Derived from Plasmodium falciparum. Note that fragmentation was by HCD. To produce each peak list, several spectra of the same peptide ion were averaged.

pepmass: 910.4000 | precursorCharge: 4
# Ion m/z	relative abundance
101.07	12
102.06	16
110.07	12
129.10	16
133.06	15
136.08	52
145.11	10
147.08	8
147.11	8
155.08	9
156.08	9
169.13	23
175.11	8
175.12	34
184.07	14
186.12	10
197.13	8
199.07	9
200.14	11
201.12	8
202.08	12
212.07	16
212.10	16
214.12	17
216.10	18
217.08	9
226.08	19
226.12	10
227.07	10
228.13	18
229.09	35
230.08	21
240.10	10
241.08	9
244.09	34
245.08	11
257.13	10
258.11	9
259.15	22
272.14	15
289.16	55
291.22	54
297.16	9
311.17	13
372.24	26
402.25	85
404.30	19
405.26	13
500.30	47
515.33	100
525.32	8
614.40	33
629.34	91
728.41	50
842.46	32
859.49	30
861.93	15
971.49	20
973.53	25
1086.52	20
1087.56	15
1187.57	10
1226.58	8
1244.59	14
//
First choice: [iTRAQ4plex]-NIQEVNEDTGPVNEQS[Phospho]DDDNNNNMNVIINR - confident
PTMs: an iTRAQ 4-plex tag on the N-terminus and phosphorylation on S16 | Formula: C139[13C]3H229N45[15N]O62PS | Explained intensity: 75% | Stretches of unproven order: P11-N22, M24-N25
Annotation: imm(Q) at 101.07 | imm(E) at 102.06 | whole tag at 145.11 | internal GP at 155.08 | internal PV-CO at 169.13 | y1 at 175.12 | internal VN-CO at 186.12 | internal PV at 197.13 | internal DT-H2O at 199.07 | internal IN-CO at 200.14 | internal DN-CO at 202.08 | internal VN at 214.12 | internal NE-CO at 216.10 | internal DT at 217.08 | internal NE-H2O at 226.08 | internal ED-H2O at 227.07 | internal IN at 228.13 | internal NN at 229.09 | internal DN at 230.08 | internal QE-H2O at 240.10 | internal NE at 244.09 | internal ED at 245.08 | internal QE at 258.11 | b1 at 259.15 | y2-NH3 at 272.14 | y2 at 289.16 | internal PVN at 311.17 | b2 at 372.24 | y3 at 402.25 | b3 at 500.30 | y4 at 515.33 | y5 at 614.40 | b4 at 629.34 | b5 at 728.41 | b6 at 842.46 | y7 at 859.49 | b7 at 971.49 | y8 at 973.53 | b8 at 1086.52 | b9 at 1187.57 | b10-H2O at 1226.58 | b10 at 1244.59